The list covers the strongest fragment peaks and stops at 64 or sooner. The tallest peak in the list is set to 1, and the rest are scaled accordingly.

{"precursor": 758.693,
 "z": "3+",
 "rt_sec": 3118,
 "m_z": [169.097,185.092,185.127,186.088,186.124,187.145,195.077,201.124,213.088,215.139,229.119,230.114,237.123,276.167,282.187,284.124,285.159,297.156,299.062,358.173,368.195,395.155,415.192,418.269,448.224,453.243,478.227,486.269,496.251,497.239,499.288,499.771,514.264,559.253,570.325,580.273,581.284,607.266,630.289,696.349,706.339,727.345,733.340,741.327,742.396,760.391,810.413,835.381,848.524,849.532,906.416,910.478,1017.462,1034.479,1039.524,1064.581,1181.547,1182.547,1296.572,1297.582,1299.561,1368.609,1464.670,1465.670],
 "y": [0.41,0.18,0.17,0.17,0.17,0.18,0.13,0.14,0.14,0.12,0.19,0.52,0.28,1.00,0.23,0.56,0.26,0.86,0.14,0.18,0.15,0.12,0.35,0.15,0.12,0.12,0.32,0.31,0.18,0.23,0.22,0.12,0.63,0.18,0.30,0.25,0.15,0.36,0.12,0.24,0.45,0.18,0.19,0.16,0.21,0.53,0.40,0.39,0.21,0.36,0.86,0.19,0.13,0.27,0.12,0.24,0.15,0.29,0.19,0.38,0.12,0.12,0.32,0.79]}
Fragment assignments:
* 276.167 = y2
* 478.227 = y4
* 607.266 = y5
* 706.339 = y6
* 835.381 = y7
* 906.416 = y8
* 1034.479 = y9
* 1181.547 = y10
* 1296.572 = y11
* 1464.670 = y13
* 230.114 = b2
* 358.173 = b3
* 415.192 = b4
* 514.264 = b5
* 810.413 = b8
* 213.088 = b2-NH3
* 496.251 = b5-H2O
* 497.239 = b5-NH3
* 486.269 = a5
* 284.124 = internal-PAD
* 285.159 = internal-QGV
* 297.156 = internal-PAQ
* 368.195 = internal-AQPA
* 559.253 = internal-PADFQ
* 580.273 = internal-PAQPAD
* 630.289 = internal-PADFQA
Assignment: TQQGVPAQPADFQAEVESDTR
Assignment confidence: very high
Not ruled out: none close
PTMs: none
Theoretical neutral mass: 2273.0560 Da
Matched intensity: 54%
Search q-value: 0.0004
Taxon: Homo sapiens
Order not shown by the fragments: T1-Q2, P6-Q8, P9-A10, S18-D19, T20-R21

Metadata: Species sampled: Homo sapiens. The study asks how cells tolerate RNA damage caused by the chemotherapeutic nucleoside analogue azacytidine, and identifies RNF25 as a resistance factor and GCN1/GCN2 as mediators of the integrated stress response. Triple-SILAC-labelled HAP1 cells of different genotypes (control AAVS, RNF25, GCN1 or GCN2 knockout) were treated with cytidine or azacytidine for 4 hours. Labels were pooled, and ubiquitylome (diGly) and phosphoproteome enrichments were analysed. Recorded for this sample: strain: HAP1; material: cells; dose: 5 µM; time: 4 hours; extract: diGly (ubiquitin remnant) peptide enrichment. Proteins were cut into peptides with trypsin. Acquired on Q Exactive Plus with HCD.